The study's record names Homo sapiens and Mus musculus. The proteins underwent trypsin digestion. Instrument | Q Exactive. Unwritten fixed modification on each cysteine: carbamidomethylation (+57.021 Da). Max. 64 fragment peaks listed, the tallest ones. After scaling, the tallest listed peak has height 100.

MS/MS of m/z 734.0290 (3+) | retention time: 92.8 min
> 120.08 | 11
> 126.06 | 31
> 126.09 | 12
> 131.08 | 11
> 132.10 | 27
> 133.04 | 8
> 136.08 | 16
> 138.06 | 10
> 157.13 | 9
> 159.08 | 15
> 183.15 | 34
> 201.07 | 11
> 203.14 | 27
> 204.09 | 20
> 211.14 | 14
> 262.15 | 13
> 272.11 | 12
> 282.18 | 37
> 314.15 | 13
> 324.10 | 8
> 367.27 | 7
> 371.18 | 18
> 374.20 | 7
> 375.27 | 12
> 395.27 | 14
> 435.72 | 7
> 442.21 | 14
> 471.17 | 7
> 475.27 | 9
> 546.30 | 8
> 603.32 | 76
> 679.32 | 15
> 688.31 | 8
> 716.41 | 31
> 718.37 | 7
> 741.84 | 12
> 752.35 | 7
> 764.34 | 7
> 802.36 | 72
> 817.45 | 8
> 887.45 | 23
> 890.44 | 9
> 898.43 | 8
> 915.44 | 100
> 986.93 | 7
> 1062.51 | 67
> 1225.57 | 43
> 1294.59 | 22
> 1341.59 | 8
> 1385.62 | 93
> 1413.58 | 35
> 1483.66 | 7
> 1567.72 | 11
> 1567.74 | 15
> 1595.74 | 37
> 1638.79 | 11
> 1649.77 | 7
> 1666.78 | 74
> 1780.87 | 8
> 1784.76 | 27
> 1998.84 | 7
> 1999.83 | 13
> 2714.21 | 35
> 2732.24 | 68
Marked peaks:
y1 +L: 132.10
y2 +A: 203.14
b3 +VHH: 374.20
b6 +ANE: 688.31
b7 +N: 802.36
b8 +I: 915.44
b9 +F: 1062.51
b10 +Y: 1225.57
b11 +C: 1385.62
b12 2+ +P: 741.84
b13 +I: 1595.74
b14 +A: 1666.78
b15 2+ +I: 890.44
b14-NH3: 1649.77
a8: 887.45
a13: 1567.74
a14: 1638.79
SA-CO internal: 131.08
SA internal: 159.08
PI-CO internal: 183.15
PI internal: 211.14
PIA internal: 282.18
YC internal: 324.10
CPI internal: 371.18
PIAI internal: 395.27
CPIA internal: 442.21
FYC internal: 471.17
imm(C(cam)): 133.04
imm(Y): 136.08
Possible identities:
* VHHANENIFYCPIAIMSAL (0.99)
PTMs: only the fixed ones
Molecular formula: C99H150N26O27S2
Monoisotopic mass: 2199.0605 Da
Mass error: +2.1 ppm
Bond coverage: 13 of 18
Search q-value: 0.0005
Source protein: Ovalbumin (SERPINB14, P01012)
Species: Gallus gallus
Measured neutral mass: 2199.065 Da
Cleavage: one end was not made by the enzyme
Order taken from the database: V1-H3, A4-E6, M16-S17